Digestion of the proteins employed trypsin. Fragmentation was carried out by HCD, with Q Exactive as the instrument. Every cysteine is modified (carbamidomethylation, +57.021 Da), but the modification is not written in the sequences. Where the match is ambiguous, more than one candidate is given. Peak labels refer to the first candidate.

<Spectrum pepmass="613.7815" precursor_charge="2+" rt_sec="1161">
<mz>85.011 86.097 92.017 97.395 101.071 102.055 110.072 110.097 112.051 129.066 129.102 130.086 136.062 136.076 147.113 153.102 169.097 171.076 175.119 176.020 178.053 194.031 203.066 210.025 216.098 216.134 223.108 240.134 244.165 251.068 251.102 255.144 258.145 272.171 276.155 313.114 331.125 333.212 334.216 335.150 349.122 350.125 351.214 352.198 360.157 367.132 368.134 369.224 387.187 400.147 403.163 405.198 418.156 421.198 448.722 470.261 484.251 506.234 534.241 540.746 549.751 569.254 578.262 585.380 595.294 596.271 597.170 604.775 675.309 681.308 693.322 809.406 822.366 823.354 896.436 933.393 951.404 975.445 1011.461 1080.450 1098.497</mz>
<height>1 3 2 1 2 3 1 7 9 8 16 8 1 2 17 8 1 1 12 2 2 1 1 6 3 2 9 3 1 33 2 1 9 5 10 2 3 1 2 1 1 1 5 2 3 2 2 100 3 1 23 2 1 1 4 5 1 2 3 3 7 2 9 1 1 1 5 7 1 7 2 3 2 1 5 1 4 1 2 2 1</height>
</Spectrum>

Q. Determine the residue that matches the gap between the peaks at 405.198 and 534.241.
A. Peak-to-peak difference 129.043; matches glutamate (E), residue mass 129.043.

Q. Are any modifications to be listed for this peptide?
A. Modifications to report: none.

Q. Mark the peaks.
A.
- 147.113: y1
- 276.155: y2
- 405.198: y3
- 534.241: y4
- 681.308: y5
- 693.322: b6
- 822.366: b7
- 951.404: b8
- 1080.450: b9
- 129.102: y1-H2O
- 130.086: y1-NH3
- 258.145: y2-H2O
- 387.187: y3-H2O
- 675.309: b6-H2O
- 933.393: b8-H2O
- 604.775: precursor-H2O++
- 102.055: imm. E

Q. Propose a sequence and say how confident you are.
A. SSKENFEEEK - confident

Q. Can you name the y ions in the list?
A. y1, y2, y3, y4 and y5.